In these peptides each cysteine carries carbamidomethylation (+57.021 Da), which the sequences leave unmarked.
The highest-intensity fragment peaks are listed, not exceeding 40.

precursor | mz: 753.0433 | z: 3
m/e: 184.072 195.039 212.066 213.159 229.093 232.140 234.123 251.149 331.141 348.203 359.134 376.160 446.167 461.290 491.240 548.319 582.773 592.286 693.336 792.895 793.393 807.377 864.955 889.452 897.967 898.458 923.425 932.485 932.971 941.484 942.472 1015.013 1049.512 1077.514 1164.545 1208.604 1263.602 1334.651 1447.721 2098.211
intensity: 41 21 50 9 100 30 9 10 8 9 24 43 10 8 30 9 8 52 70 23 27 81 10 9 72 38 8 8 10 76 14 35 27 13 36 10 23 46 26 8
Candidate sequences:
1. NNFSPLHLAVDK(gg)NTTCVGR - very high
Chemical formula: C95H153N31O31S
Precursor mass error: +0.5 ppm
Share of listed intensity explained: 84%
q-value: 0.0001
Organism: Mus musculus
Fragment assignments: 212.066 = b2-NH3, 229.093 = b2, 232.140 = y2, 251.149 = LH internal, 348.203 = PLH internal, 359.134 = b3-NH3, 376.160 = b3, 446.167 = b4-NH3, 461.290 = PLHL internal, 491.240 = y4, 582.773 = y9++, 592.286 = y5, 693.336 = y6, 792.895 = y13++, 793.393 = y13++ iso1, 807.377 = y7, 889.452 = y15-NH3++, 897.967 = y15++, 932.485 = y16-H2O++, 932.971 = y16-NH3++, 941.484 = y16++, 1015.013 = y17++, 1049.512 = y8, 1164.545 = y9, 1208.604 = b11, 1263.602 = y10, 1334.651 = y11, 1447.721 = y12

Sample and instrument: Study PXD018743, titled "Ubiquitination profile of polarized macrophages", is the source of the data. Species of origin: Mus musculus. Sample details: material: macrophages; treatment: vehicle (PBS); extract: K-ε-GG ubiquitin remnant peptide enrichment. Digestion was done with trypsin. Instrument: Q Exactive (fragmentation by HCD).